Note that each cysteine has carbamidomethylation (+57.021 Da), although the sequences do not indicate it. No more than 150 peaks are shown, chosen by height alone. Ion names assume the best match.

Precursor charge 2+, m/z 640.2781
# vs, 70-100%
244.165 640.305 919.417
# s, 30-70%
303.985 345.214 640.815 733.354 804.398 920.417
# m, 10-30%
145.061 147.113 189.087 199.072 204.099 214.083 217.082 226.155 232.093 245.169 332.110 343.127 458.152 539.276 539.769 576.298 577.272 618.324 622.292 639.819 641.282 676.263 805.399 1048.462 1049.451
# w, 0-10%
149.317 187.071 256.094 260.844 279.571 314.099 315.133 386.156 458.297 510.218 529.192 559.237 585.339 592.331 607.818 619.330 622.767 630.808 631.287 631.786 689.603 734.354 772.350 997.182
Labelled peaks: 147.113 (y1), 244.165 (y2), 345.214 (y3), 458.297 (y4), 618.324 (y5), 733.354 (y6), 804.398 (y7), 919.417 (y8), 1048.462 (y9), 145.061 (b2), 232.093 (b3), 226.155 (y2-H2O), 559.237 (y10-H2O^2), 214.083 (b3-H2O), 343.127 (b4-H2O), 458.152 (b5-H2O), 529.192 (b6-H2O), 204.099 (a3), 187.071 (internal DA), 189.087 (internal SE-CO), 199.072 (internal SE-H2O), 217.082 (internal SE), 314.099 (internal SED-H2O), 332.110 (internal SED), 245.169 (y2 M+1), 619.330 (y5 M+1), 734.354 (y6 M+1), 805.399 (y7 M+1), 920.417 (y8 M+1)
Match: SGSEDADCLTPK, 0.99
Modified residues: only the fixed ones
Chemical formula: C50H82N14O23S
Theoretical neutral mass: 1278.5398 Da
Mass error: +1.4 ppm
Intensity explained: 61%
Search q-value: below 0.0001
Organism: Bos taurus
Neutral mass: 1278.542 Da
Order not shown by the fragments: S1-G2

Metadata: Sample from Bos taurus. The sample: material: testes parenchyma. The digest was prepared with trypsin. The peptide ions were fragmented by HCD; the mass spectrometer was Q Exactive.